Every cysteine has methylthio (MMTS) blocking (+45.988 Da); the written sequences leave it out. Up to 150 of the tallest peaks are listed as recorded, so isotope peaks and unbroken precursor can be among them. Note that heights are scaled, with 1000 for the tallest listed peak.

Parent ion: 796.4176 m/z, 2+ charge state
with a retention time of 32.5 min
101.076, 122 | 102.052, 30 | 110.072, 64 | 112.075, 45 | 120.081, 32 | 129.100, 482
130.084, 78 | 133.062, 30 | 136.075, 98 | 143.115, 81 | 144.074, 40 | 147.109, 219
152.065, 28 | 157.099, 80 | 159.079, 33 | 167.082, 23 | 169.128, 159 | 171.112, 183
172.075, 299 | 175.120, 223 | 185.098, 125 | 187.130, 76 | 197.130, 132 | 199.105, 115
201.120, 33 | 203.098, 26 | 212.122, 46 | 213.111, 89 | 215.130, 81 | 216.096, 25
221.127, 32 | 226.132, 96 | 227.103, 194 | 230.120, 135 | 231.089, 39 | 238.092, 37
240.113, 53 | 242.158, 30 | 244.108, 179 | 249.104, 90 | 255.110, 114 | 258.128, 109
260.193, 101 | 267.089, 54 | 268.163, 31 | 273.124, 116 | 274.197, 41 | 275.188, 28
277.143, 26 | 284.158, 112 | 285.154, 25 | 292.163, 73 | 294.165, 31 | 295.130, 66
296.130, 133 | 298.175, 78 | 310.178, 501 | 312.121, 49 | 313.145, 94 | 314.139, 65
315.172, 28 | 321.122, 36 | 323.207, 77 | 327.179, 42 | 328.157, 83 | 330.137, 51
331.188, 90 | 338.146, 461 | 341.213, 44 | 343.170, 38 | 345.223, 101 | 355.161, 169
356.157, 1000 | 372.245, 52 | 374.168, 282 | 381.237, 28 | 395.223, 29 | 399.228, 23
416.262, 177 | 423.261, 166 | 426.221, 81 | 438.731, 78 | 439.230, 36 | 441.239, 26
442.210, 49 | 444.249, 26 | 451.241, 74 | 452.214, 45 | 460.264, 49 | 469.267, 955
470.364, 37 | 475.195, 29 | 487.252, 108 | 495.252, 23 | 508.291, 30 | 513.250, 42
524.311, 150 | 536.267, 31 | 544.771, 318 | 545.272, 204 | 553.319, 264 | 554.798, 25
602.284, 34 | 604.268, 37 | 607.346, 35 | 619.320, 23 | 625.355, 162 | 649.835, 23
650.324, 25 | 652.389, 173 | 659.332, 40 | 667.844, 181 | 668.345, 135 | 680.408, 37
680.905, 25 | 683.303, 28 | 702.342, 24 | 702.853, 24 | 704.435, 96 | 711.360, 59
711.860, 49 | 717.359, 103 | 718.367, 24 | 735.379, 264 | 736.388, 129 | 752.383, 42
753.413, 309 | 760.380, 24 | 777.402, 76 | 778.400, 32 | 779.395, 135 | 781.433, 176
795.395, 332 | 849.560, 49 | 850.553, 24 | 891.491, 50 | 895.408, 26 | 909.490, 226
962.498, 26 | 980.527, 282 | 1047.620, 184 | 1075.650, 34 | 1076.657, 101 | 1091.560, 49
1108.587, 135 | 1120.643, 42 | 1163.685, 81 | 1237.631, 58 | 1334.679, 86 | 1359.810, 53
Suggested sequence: VASPEQAQEVHAAVR (prob. 0.90)
PTMs: none | Error: +5.8 ppm | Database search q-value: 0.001 | Neutral mass: 1590.821 Da | Stretches of unproven order: V1-A2, A13-V14
Ions assigned: y1 +R at 175.12 | y3 +AV at 345.22 | y4 +A at 416.26 | y5 +H at 553.32 | y6 +V at 652.39 | y7 +E at 781.43 | y8 +Q at 909.49 | y9 +A at 980.53 | y10 +Q at 1108.59 | y10²⁺ at 554.80 | y11 +E at 1237.63 | y11²⁺ at 619.32 | y12 +P at 1334.68 | y12²⁺ at 667.84 | y13²⁺ +S at 711.36 | b2 +VA at 171.11 | y10-NH3 at 1091.56 | y12-NH3²⁺ at 659.33 | y13-NH3²⁺ at 702.85 | imm H at 110.07 | y12²⁺ iso1 at 668.35 | y13²⁺ iso1 at 711.86

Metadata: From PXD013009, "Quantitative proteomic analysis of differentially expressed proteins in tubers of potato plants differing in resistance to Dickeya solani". Taxon: Solanum tuberosum. Experimental condition: material: tuber tissue. The sample was digested using trypsin. Source instrument: Q Exactive.